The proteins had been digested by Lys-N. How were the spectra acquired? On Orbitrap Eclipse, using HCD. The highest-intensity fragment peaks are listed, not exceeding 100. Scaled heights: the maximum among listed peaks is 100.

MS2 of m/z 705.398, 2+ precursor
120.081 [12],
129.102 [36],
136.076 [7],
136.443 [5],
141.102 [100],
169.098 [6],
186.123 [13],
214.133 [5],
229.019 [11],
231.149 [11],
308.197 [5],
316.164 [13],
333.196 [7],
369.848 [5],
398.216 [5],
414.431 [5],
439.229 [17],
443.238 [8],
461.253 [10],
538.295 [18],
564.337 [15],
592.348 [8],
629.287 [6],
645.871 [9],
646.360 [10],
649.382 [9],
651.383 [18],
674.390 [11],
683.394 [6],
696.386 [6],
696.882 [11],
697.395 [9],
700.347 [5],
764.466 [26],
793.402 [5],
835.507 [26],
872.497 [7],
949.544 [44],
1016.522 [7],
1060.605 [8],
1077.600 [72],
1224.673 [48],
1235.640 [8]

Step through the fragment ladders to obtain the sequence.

Precursor m/z 705.398 at 2+ works out to 1408.781 Da neutral mass.

y ions in order from the C-terminus, measured from water plus a proton (19.018):
y 439.229: +420.211 = a gap, not read here
y 538.295: +99.066 = V
y 651.383: +113.088 = L/I
y 764.466: +113.083 = L/I
y 835.507: +71.041 = A
y 949.544: +114.037 = N
y 1077.600: +128.056 = Q
y 1224.673: +147.073 = F
Taking the last y ion from MH+ leaves 185.12 = K with the terminal +57.02

We read the b series from the N-terminus, starting from a proton (1.007):
b1 186.123: +185.116 = K with the terminal +57.02
b2 333.196: +147.073 = F
b3 461.253: +128.057 = Q
b 872.497: +411.244 = a gap, not read here

Putting the steps together: [Carbamidomethyl]-KFQNALLV<420.211>. This is not a full sequence. Leu and Ile weigh the same, so both are written L.

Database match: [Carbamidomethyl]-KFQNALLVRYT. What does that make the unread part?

Gap 420.211 -> RYT (420.212)
Whole peptide: calculated 1408.783 Da, measured 1408.781.

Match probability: 0.85
Matched peaks:
1077.600: y9
1224.673: y10
949.544: y8
764.466: y6
835.507: y7
538.295: y4
651.383: y5
439.229: y3
564.337: b9^2
186.123: b1
316.164: b2-NH3
120.081: imm(F)
696.882: p-NH3^2
461.253: b3
645.871: b10^2
443.238: b3-H2O
136.076: imm(Y)
872.497: b7
333.196: b2
696.386: p-H2O^2